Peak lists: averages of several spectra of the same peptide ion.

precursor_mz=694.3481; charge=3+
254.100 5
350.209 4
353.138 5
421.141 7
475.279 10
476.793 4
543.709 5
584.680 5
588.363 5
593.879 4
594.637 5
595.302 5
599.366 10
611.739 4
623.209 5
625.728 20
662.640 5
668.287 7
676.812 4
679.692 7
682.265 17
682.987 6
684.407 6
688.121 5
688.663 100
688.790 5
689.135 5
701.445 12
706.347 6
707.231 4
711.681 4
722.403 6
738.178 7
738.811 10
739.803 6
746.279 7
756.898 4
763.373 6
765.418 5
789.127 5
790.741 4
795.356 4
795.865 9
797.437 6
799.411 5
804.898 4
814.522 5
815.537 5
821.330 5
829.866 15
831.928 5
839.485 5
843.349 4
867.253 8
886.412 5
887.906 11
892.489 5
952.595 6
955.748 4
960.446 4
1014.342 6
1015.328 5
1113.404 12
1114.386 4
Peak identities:
- 475.279: y4
- 588.363: y5
- 701.445: y6
- 814.522: y7
- 599.366: y10++
- 684.407: y6-NH3
- 421.141: b4-NH3
- 623.209: b6-NH3
- 867.253: b8-NH3
- 1014.342: b9-NH3
- 1113.404: b10-NH3
- 625.728: b11-NH3++
- 682.265: b12-NH3++
- 738.811: b13-NH3++
- 795.356: b14-NH3++
- 688.663: parent-NH3+++
- 350.209: internal VHL
Peptide candidates: {"QGDHN[Deamidated]SEDFVHLLLSLQK": "90%"}
Modifications: deamidation on N5 | Elemental formula: C91H141N25O31 | Intensity explained: 49% | Bonds covered: 5 of 17 | Taxon: Zea mays | Stretches of unproven order: Q1-D8, F9-H11, S15-K18

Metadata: Taxonomy: Zea mays. Peptide fragmentation: CID.